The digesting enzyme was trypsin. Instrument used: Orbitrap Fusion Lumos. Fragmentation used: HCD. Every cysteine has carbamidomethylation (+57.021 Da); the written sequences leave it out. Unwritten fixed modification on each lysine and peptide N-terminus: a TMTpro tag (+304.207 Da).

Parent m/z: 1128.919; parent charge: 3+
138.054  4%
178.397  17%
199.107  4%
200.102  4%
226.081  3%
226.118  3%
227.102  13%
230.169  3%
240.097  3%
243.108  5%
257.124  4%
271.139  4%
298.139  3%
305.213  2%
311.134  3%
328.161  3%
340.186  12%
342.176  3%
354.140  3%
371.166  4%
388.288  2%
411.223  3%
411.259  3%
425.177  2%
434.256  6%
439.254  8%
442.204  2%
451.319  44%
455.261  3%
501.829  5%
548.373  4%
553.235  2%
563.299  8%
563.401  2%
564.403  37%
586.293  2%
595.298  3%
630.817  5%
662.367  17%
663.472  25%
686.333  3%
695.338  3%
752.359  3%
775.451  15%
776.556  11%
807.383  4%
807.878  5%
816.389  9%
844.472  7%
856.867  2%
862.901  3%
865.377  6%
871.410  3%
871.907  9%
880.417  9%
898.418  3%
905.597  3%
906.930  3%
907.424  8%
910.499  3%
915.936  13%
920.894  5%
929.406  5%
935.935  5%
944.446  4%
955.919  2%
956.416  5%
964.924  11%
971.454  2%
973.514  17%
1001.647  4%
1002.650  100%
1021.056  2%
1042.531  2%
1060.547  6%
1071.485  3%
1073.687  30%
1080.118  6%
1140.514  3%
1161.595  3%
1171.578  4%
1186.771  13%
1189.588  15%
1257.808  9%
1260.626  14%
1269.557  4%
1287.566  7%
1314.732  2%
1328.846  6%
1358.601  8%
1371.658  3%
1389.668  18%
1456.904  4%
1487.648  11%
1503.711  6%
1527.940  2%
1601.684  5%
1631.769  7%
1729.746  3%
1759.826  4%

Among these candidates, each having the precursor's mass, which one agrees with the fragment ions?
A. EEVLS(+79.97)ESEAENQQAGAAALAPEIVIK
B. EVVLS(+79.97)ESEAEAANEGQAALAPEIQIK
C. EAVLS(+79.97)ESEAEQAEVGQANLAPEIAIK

Best fit: A
b and y ion matches: 23 for A, 3 for B and 3 for C.

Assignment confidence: 98%
Peak annotations: internal PE-CO (199.107); internal QA (200.102); internal PE (227.102); internal NQ (243.108); internal QQ (257.124); internal AGAA (271.139); internal APE (298.139); cleaved tag (305.213); internal QQA (328.161); internal PEI (340.186); internal NQQ (371.166); internal LAPE (411.223); b1 (434.256); internal PEIV (439.254); internal NQQA (442.204); y1 (451.319); y6^2+ (501.829); b2 (563.299); y2 (564.403); b3 (662.367); y3 (663.472); b4 (775.451); y4 (776.556); b5-H3PO4 (844.472); y5 (905.597); b6-H3PO4 (973.514); y6 (1002.650); b7-H3PO4 (1060.547); b6 (1071.485); y7 (1073.687); b7-H2O (1140.514); y8 (1186.771); b8-H3PO4 (1189.588); y9 (1257.808); b9-H3PO4 (1260.626); b8-H2O (1269.557); b8 (1287.566); y10 (1328.846); b9 (1358.601); b10-H3PO4 (1389.668); y12 (1456.904); b10 (1487.648); b11-H3PO4 (1503.711); y13 (1527.940); b11 (1601.684); b12-H3PO4 (1631.769); b12 (1729.746); b13-H3PO4 (1759.826)